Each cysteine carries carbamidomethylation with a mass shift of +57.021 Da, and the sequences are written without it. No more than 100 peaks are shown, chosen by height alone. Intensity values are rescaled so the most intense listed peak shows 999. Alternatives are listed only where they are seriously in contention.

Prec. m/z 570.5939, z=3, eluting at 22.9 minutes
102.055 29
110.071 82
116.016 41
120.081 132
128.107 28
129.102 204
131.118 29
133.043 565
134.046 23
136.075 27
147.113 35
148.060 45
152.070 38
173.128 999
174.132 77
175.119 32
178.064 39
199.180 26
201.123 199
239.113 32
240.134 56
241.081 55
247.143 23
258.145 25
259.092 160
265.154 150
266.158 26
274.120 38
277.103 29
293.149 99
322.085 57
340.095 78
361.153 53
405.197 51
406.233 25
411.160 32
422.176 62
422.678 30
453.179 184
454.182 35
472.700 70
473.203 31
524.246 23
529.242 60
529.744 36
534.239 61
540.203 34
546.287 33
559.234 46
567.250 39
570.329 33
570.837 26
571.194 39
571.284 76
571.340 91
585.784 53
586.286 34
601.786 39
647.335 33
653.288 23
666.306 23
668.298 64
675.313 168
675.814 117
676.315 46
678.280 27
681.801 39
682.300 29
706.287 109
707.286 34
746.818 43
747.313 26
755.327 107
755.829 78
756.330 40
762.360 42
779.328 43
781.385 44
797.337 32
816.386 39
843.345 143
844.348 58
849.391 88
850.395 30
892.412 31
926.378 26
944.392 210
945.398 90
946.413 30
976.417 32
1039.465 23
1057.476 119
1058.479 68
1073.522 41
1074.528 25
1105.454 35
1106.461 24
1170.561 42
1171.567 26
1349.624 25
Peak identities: nothing assigned
Top candidate: no reliable match

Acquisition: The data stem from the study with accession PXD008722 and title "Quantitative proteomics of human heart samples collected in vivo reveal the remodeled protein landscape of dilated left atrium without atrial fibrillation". Source species: Homo sapiens. Sample details: material: right atrium biopsy; clinical group: mitral valve regurgitation; fraction: 2. Protease for the digest: trypsin. Spectra from Q Exactive, fragmentation method HCD.